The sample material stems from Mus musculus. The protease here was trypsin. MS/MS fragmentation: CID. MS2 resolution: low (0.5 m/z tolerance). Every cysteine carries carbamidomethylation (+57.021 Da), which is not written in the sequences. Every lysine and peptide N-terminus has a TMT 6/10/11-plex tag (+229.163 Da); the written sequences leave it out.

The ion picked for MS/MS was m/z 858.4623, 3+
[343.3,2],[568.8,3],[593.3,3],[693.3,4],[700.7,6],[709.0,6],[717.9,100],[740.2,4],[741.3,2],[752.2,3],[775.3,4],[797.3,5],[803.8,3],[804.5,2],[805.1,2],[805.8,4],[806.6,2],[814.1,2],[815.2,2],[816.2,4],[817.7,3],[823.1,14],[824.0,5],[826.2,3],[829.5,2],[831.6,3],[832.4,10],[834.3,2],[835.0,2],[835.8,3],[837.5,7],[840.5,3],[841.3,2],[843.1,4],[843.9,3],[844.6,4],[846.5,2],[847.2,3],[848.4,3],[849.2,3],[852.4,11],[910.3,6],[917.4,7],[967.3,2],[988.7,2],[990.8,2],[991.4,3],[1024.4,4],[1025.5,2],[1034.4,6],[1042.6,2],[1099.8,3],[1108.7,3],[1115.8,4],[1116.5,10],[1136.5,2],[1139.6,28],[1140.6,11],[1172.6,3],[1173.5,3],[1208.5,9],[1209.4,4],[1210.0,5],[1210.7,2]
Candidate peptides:
  IYSFGLGGN[Deamidated]GQLGTGSTSNRK (firm, 99%)
Modified residues: deamidation on N9 | Molecular formula: C106[13C]8H183N29[15N]2O36 | Calculated monoisotopic mass: 2572.3651 Da | Intensity explained: 61% | Backbone bonds with an ion: 11 of 20 | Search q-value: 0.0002 | Protein: Probable E3 ubiquitin-protein ligase HERC4 (Herc4, Q6PAV2) | Position in protein: 316-336 | Taxon: Mus musculus | Order not fixed by the main ion series: G10-L12, G13-S16, T17-K21
Annotated peaks: 593.3 (b3+), 717.9 (y12++), 740.2 (b4+), 741.3 (b4+ 13C), 775.3 (y13++), 797.3 (b5+), 803.8 (y14++), 823.1 (y15-H2O++), 832.4 (y15++), 834.3 (y5+), 852.4 (p-H2O+++), 910.3 (b6+), 917.4 (y17++), 1024.4 (b8+), 1025.5 (b8+ 13C), 1034.4 (y19++), 1116.5 (y20++), 1136.5 (y9+), 1139.6 (b9+), 1140.6 (b9+ 13C)